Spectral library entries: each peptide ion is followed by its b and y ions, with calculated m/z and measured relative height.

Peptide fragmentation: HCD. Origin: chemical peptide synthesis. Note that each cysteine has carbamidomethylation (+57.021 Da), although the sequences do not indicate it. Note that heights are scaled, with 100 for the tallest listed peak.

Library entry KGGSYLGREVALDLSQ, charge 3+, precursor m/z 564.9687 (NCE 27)
147.076, 75% = y1
186.124, 1% = b2
234.108, 44% = y2
330.177, 1% = b4
347.193, 2% = y3
462.219, 1% = y4
474.749, 1% = b9(2+)
493.241, 1% = b5
515.780, 1% = y9(2+)
524.283, 5% = b10(2+)
544.291, 1% = y10(2+)
559.801, 14% = b11(2+)
575.304, 1% = y5
606.325, 2% = b6
616.343, 17% = b12(2+)
646.341, 1% = y6
673.857, 100% = b13(2+)
682.364, 1% = y12(2+)
730.399, 60% = b14(2+)
773.915, 54% = b15(2+)
1047.558, 1% = b10
1118.595, 1% = b11
1231.679, 1% = b12
1346.706, 2% = b13

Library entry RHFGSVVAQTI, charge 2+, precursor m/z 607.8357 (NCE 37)
132.102, 26% = y1
233.150, 40% = y2
293.148, 16% = b5(2+)
294.167, 7% = b2
342.682, 41% = b6(2+)
392.217, 31% = b7(2+)
427.735, 11% = b8(2+)
441.236, 5% = b3
498.257, 3% = b4
585.289, 27% = b5
684.358, 100% = b6
783.426, 66% = b7
854.463, 77% = b8
982.522, 36% = b9

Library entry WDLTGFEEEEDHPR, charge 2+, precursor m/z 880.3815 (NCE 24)
175.119, 8% = y1
272.172, 53% = y2
302.114, 63% = b2
409.231, 33% = y3
415.198, 27% = b3
516.245, 17% = b4
524.258, 11% = y4
573.267, 7% = b5
622.763, 17% = y10(2+)
653.300, 14% = y5
673.286, 51% = y11(2+)
720.335, 8% = b6
729.828, 100% = y12(2+)
782.343, 20% = y6
787.342, 28% = y13(2+)
849.378, 13% = b7
911.385, 34% = y7
978.420, 7% = b8
1040.428, 58% = y8
1107.463, 4% = b9
1187.496, 25% = y9
1244.518, 85% = y10
1345.566, 57% = y11
1351.532, 9% = b11
1458.650, 11% = y12
1488.591, 28% = b12
1573.677, 6% = y13

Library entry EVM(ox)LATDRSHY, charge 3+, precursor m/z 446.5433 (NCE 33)
182.081, 82% = y1
229.118, 7% = b2
281.640, 15% = y4(2+)
319.140, 33% = y2
339.154, 5% = y5(2+)
376.154, 4% = b3
389.678, 38% = y6(2+)
406.172, 8% = y3
425.196, 100% = y7(2+)
481.738, 56% = y8(2+)
510.245, 3% = b9(2+)
555.256, 29% = y9(2+)
562.273, 19% = y4
604.790, 5% = y10(2+)
677.300, 24% = y5
778.348, 79% = y6
849.385, 88% = y7
962.469, 14% = y8

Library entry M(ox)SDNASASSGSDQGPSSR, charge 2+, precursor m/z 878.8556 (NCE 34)
175.119, 8% = y1
235.075, 26% = b2
262.151, 7% = y2
349.183, 2% = y3
350.102, 15% = b3
446.236, 23% = y4
464.145, 19% = b4
503.257, 40% = y5
535.182, 36% = b5
622.214, 5% = b6
631.316, 64% = y6
693.251, 5% = b7
746.343, 11% = y7
780.283, 1% = b8
833.375, 12% = y8
890.396, 41% = y9
977.428, 57% = y10
1064.460, 100% = y11
1135.497, 65% = y12
1222.529, 96% = y13
1293.567, 30% = y14
1407.609, 13% = y15
1522.636, 7% = y16
1609.668, 1% = y17

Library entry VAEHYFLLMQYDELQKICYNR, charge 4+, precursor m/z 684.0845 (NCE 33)
171.113, 13% = b2
175.119, 29% = y1
219.111, 7% = b4(2+)
427.221, 9% = y6(2+)
437.214, 11% = b4
452.225, 17% = y3
487.261, 6% = b8(2+)
491.250, 7% = y7(2+)
547.792, 14% = y8(2+)
600.278, 31% = b5
612.256, 55% = y4
669.827, 64% = y10(2+)
670.333, 37% = b16(3+)
725.340, 72% = y5
747.346, 65% = b6
751.359, 98% = y11(2+)
761.371, 19% = b18(3+)
815.388, 42% = y12(2+)
853.435, 57% = y6
860.430, 100% = b7
880.908, 32% = y13(2+)
937.450, 12% = y14(2+)
973.514, 75% = b8
981.493, 35% = y7
1094.578, 17% = y8
1104.555, 12% = b9
1338.647, 8% = y10

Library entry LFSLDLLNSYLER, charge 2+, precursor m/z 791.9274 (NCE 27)
175.119, 38% = y1
261.160, 45% = b2
304.162, 5% = y2
348.192, 39% = b3
417.246, 17% = y3
576.303, 25% = b5
580.309, 7% = y4
667.341, 47% = y5
689.387, 6% = b6
781.384, 100% = y6
802.471, 6% = b7
894.468, 88% = y7
916.514, 6% = b8
1007.552, 46% = y8
1122.579, 66% = y9
1235.663, 23% = y10
1322.695, 83% = y11

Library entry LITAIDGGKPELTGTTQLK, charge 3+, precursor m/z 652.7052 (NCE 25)
147.113, 2% = y1
227.175, 27% = b2
260.197, 1% = y2
328.223, 8% = b3
374.714, 1% = y7(2+)
388.255, 1% = y3
399.260, 10% = b4
489.303, 1% = y4
512.344, 3% = b5
544.303, 5% = y10(2+)
548.306, 1% = b11(2+)
590.351, 1% = y5
608.351, 2% = y11(2+)
627.371, 1% = b6
636.862, 3% = y12(2+)
647.372, 10% = y6
665.372, 16% = y13(2+)
722.886, 41% = y14(2+)
748.420, 4% = y7
779.428, 32% = y15(2+)
814.946, 22% = y16(2+)
861.504, 1% = y8
865.470, 100% = y17(2+)
922.012, 4% = y18(2+)
990.547, 1% = y9
1087.599, 9% = y10
1329.737, 1% = y13